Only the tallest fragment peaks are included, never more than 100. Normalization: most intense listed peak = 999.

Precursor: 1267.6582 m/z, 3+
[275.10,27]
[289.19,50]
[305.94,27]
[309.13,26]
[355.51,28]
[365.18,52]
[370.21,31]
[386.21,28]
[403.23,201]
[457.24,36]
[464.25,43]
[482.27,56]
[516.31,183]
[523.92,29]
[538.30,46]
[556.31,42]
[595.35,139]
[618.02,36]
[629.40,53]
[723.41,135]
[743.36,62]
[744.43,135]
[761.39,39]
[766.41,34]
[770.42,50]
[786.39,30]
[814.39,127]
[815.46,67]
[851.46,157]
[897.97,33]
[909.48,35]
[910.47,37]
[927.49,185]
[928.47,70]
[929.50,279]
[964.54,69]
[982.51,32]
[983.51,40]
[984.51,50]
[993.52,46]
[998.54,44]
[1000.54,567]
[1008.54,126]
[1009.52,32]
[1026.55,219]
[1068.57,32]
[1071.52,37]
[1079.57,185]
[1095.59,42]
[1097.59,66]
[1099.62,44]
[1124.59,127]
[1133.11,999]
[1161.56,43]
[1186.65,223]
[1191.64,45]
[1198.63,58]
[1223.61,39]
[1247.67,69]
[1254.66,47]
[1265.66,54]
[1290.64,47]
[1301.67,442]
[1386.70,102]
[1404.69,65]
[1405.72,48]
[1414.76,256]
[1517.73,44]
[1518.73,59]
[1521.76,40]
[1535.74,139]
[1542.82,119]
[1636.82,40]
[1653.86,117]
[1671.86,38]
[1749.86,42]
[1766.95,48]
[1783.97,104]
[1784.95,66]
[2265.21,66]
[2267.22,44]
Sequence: LEEVGSQALVAGSYMPPSTVLQQIDSVANADIINAAK isolated at M+1 [strong]
Molecular formula: C165H271N43O57S | Monoisotopic mass: 3798.9350 Da | Cleavages seen: 21 of 36 | Protein: Cytochrome b-c1 complex subunit 2, mitochondrial (UQCRC2, P22695) | Location: 393-429 | Taxon: Homo sapiens | Residues whose order the peaks leave open: L1-Q7, G12-Y14, P16-V20, L21-Q22, A35-K37
Fragment assignments:
289.19 → y3+
403.23 → y4+
516.31 → y5+
629.40 → y6+
744.43 → y7+
815.46 → y8+
929.50 → y9+
1000.54 → y10+
1099.62 → y11+
1186.65 → y12+
1301.67 → y13+
1414.76 → y14+
1542.82 → y15+
1783.97 → y17+
2265.21 → y22+
1133.11 → y22++
1198.63 → y23++
743.36 → b7+
814.39 → b8+
927.49 → b9+
1026.55 → b10+
1097.59 → b11+
1404.69 → b14+
1535.74 → b15+
386.21 → y4-NH3+
983.51 → y10-NH3+
1653.86 → y16-NH3+
1124.59 → y22-NH3++
909.48 → b9-H2O+
1008.54 → b10-H2O+
1009.52 → b10-NH3+
1079.57 → b11-H2O+
1386.70 → b14-H2O+
1517.73 → b15-H2O+
1518.73 → b15-NH3+
370.21 → internal LQQ
482.27 → internal PPSTV
595.35 → internal PPSTVL
984.51 → y10-NH3+ isotope

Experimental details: Taxon: Homo sapiens. Sample details: material: lung tissue; clinical group: adjacent non-malignant lung tissue; method: nanoLC-MS/MS, Q Exactive Plus, data-dependent, label-free. Fragmentation technique: HCD.